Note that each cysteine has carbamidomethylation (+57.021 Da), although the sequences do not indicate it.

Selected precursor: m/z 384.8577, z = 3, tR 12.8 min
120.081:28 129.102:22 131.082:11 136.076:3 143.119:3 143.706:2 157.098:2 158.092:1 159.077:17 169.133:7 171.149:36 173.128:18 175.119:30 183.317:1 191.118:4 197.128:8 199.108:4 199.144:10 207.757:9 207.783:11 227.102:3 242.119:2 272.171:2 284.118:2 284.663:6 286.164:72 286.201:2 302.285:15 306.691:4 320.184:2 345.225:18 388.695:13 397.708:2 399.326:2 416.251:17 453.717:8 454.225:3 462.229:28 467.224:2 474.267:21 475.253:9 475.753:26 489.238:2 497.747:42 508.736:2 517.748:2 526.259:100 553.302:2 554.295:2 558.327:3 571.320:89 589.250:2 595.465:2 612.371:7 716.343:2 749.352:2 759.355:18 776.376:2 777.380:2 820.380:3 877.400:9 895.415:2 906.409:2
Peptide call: TGAFGLRCDR
ID confidence: very strong
Lower-ranked matches: nothing close
Formula: C47H77N17O15S | Theoretical neutral mass: 1151.5506 Da | Mass error: +0.6 ppm | Source protein: Laminin subunit beta-2 (LAMB2, P55268) | Location: 854-863 | Measured neutral mass: 1151.551 Da | Residues whose order the peaks leave open: G5-D9
Annotated peaks:
| m/z | ion |
|---|---|
| 120.081 | imm. F |
| 131.082 | a(2) |
| 158.092 | y(1)-NH3 |
| 159.077 | b(2) |
| 175.119 | y(1) |
| 388.695 | y(6)^2 |
| 453.717 | y(7)-NH3^2 |
| 462.229 | y(7)^2 |
| 489.238 | y(8)-NH3^2 |
| 497.747 | y(8)^2 |
| 517.748 | y(9)-NH3^2 |
| 526.259 | y(9)^2 |
| 589.250 | y(4)-NH3 |
| 759.355 | y(6)-NH3 |
| 776.376 | y(6) |

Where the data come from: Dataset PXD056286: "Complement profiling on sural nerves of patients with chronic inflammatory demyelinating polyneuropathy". The sample derives from Homo sapiens. The sample: material: sural nerve. The enzyme used for digestion was trypsin. Instrument: Q Exactive HF; fragmentation: HCD.